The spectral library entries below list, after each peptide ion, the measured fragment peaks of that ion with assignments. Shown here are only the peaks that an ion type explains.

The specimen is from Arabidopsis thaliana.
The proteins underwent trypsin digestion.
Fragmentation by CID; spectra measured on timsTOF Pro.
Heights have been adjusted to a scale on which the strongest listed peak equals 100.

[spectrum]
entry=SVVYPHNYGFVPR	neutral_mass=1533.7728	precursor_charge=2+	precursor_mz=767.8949
286.177 = 23 b3;
495.264 = 15 y8++;
543.786 = 100 y9++;
574.279 = 12 b10-NH3++;
575.337 = 14 y5;
758.906 = 8 prec-H2O++;
797.406 = 8 b7;
989.508 = 18 y8;
1086.561 = 71 y9;
1348.699 = 40 y11
Assignment confidence: 0.99

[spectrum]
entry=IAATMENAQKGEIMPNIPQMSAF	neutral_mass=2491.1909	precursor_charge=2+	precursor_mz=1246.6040
357.160 = 2 int. PQM;
444.196 = 6 int. PQMS;
455.198 = 2 y4;
550.309 = 2 int. PNIPQ;
617.310 = 2 b6;
662.316 = 3 y6-H2O;
663.292 = 2 y6-NH3;
680.316 = 100 y6;
784.381 = 2 b8-H2O;
793.405 = 4 y7;
802.400 = 2 b8;
930.442 = 3 b9;
986.465 = 1 y9-H2O;
1004.499 = 58 y9;
1058.532 = 3 b10;
1135.545 = 18 y10;
1154.564 = 2 y21++;
1238.114 = 2 prec-NH3++;
1357.664 = 1 b13;
1488.732 = 13 b14;
1812.937 = 5 b17;
1909.964 = 1 b18;
2038.033 = 7 b19;
2228.108 = 1 a21;
2238.082 = 3 b21-H2O;
2256.123 = 7 b21;
2309.145 = 7 b22-H2O;
2327.161 = 8 b22;
2492.231 = 81 prec
Assignment confidence: 0.99

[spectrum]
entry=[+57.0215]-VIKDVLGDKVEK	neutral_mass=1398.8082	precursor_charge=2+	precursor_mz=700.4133
242.189 = 5 a2;
503.313 = 1 y4;
513.312 = 4 b4;
612.380 = 4 b5;
622.367 = 3 y11++;
675.376 = 7 y6;
691.397 = 1 prec-H2O++;
725.461 = 2 b6;
782.479 = 1 b7;
788.462 = 3 y7;
887.531 = 2 y8;
897.521 = 2 b8;
1002.555 = 6 y9;
1130.657 = 19 y10;
1253.733 = 6 b11;
1399.831 = 100 prec
Assignment confidence: 0.85